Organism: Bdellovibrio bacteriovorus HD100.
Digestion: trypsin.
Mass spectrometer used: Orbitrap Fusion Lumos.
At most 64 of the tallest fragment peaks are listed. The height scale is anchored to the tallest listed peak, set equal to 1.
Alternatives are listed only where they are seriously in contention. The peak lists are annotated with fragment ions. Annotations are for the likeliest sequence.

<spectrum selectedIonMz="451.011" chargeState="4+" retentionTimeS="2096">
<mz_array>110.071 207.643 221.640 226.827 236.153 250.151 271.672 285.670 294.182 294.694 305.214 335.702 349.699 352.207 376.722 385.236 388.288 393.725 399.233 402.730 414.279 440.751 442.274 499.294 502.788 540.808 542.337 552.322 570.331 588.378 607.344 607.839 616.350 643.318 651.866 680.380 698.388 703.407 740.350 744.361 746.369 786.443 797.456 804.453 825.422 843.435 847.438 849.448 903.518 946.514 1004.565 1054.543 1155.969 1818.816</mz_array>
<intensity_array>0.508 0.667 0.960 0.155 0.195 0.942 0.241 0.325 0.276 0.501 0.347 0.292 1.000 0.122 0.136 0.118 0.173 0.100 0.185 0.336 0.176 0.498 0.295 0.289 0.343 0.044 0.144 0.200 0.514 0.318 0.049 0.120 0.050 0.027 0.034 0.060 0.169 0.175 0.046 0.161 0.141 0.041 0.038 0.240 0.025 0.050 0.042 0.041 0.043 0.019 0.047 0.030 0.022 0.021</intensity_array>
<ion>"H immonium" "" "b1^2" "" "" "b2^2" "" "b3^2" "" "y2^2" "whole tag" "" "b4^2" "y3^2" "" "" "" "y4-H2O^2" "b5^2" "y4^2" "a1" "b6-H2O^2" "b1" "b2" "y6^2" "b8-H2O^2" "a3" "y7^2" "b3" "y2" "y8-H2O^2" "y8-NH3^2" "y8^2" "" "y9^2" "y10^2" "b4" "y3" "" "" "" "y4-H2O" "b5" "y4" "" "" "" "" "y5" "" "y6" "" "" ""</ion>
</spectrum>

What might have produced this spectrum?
{"[TMTpro]-HGAQVTVTDHK[TMTpro]": "confident, 99%"}

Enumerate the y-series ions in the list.
y2, y3, y4, y5, y6, y7, y8, y9 and y10.

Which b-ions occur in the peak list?
b1, b2, b3, b4 and b5.

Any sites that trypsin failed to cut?
Missed cleavages: none.

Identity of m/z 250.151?
m/z 250.151 is labelled b2^2, which refers to the first 2 residues (HG), charge 2+.